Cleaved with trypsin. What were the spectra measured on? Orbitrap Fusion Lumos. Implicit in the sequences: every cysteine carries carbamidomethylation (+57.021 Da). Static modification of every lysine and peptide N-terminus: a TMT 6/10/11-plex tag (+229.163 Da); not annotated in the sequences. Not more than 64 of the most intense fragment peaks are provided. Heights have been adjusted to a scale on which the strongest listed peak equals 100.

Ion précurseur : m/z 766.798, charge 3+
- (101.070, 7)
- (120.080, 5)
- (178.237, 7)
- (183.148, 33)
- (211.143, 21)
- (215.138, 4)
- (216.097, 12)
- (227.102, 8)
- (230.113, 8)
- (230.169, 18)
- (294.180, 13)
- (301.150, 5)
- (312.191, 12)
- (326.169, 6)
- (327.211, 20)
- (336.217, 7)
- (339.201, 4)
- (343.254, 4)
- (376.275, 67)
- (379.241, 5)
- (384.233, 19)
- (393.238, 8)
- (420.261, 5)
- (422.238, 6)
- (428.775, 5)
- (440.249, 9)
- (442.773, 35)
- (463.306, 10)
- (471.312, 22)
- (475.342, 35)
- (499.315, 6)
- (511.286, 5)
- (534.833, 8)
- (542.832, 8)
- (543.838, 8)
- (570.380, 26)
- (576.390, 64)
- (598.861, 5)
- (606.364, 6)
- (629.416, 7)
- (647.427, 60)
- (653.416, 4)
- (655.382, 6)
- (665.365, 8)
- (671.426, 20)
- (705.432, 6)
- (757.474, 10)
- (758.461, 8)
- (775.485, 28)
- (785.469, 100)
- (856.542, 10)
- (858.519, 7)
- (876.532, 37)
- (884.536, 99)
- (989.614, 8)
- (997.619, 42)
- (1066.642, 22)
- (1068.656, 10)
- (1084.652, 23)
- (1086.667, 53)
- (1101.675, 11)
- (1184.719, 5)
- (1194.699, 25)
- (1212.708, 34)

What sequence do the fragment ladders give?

For the precursor at m/z 766.798 in charge state 3+, the neutral mass is 2297.372 Da.

In the y series, reading runs from the C-terminus and begins at water plus a proton (19.018):
y1 376.275: +357.257 = K(+229.16)
y2 475.342: +99.067 = V
y3 576.390: +101.048 = T
y4 647.427: +71.037 = A
y5 775.485: +128.058 = Q
y6 876.532: +101.047 = T
y7 989.614: +113.082 = L/I
y8 1086.667: +97.053 = P
The gap from the last y ion to the whole peptide (MH+) is 1211.71, which corresponds to a stretch of undetermined residues

b series, N-terminal end first, starting from the mass of a proton (1.007):
b1 343.254: +342.247 = L/I with the terminal +229.16
b2 471.312: +128.058 = Q
b3 570.380: +99.068 = V
b4 671.426: +101.046 = T
b5 785.469: +114.043 = N
b6 884.536: +99.067 = V
b7 997.619: +113.083 = L/I
b8 1084.652: +87.033 = S
b9 1212.708: +128.056 = Q

Answer: the peptide is LQVTNVLSQPLTQATVK, with calculated mass 2297.372 Da. Note that the steps do not separate L from I.

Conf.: very strong
What each peak is: Q immonium 101.070, int. PL-CO 183.148, int. PL 211.143, int. LT 215.138, int. TN 216.097, int. TQ 230.113, tag ion 230.169, int. PLT-H2O 294.180, int. TQA 301.150, int. PLT 312.191, int. QPL 339.201, b1 343.254, y1 376.275, y5-H2O++ 379.241, int. QPLT 440.249, b2 471.312, y2 475.342, int. PLTQA 511.286, y8-H2O++ 534.833, y8++ 543.838, b3 570.380, y3 576.390, y9-H2O++ 598.861, y4-H2O 629.416, y4 647.427, b4-H2O 653.416, b4 671.426, a5 757.474, y5-NH3 758.461, y5 775.485, b5 785.469, a6 856.542, y6-H2O 858.519, y6 876.532, b6 884.536, y7 989.614, b7 997.619, b8-H2O 1066.642, y8-H2O 1068.656, b8 1084.652, y8 1086.667, a9 1184.719, b9-H2O 1194.699, b9 1212.708